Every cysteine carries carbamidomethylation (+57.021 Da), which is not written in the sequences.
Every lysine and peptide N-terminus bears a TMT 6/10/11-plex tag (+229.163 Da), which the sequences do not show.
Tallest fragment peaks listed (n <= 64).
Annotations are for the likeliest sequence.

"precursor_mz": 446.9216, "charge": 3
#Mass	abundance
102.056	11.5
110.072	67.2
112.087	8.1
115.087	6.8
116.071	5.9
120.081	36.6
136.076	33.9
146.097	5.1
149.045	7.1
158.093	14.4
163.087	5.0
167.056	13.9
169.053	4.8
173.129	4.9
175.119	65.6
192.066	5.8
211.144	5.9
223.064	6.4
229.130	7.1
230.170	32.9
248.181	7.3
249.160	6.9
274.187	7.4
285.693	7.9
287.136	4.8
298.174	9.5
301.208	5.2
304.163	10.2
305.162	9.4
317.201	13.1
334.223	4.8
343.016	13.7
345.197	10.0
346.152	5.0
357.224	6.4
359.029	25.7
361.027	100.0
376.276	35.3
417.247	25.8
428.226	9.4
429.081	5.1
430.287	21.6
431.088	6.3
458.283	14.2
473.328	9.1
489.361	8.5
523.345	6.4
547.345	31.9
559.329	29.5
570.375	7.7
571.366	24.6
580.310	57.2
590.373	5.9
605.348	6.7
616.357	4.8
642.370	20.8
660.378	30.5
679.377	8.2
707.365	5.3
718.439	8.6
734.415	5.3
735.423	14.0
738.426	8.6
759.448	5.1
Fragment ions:
102.056 → imm(E)
112.087 → imm(R-NH3)
136.076 → imm(Y)
158.093 → y1-NH3
175.119 → y1
230.170 → whole tag
287.136 → y2-NH3
304.163 → y2
317.201 → b1
417.247 → y3
430.287 → b2
559.329 → b3
580.310 → y4
642.370 → b4-H2O
660.378 → b4
679.377 → y5
759.448 → b5
Candidate: SLETVYLER (0.99)
Modifications: only the fixed ones
Chemical formula: C57[13C]4H100N13[15N]O19
Precursor mass error: +2.7 ppm
Intensity explained: 39%
Bonds covered: 8 of 8
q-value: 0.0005
Order not fixed by the main ion series: none

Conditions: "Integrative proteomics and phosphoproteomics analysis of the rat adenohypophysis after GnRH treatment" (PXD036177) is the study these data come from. Sample source (organism): Rattus norvegicus. Conditions of this sample: material: adenohypophysis; multiplexed conditions: negative control and GnRH (gonadorelin) treated. The sample was digested using trypsin. MS instrument: Q Exactive HF | fragmentation: HCD.